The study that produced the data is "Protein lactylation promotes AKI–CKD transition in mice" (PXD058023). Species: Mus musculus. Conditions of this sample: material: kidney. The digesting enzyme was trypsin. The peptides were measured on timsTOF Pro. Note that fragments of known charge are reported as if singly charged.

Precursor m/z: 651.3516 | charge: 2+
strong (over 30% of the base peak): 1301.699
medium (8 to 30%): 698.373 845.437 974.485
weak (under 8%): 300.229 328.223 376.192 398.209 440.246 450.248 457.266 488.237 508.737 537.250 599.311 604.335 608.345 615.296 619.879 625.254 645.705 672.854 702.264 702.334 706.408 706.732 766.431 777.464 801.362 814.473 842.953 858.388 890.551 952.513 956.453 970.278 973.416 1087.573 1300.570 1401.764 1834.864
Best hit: K(hib)IEFPLPDEK [0.90]
PTMs: hydroxyisobutyrylation on K1
Theoretical neutral mass: 1300.6915 Da
Intensity explained: 78%
Observed mass: 1300.689 Da
Residues whose order the peaks leave open: P5-L6, P7-K10
Annotation:
mz,ion
300.229,a2
328.223,b2
457.266,b3
488.237,y4
604.335,b4
698.373,y6
814.473,b6
845.437,y7
974.485,y8
1087.573,y9
1301.699,parent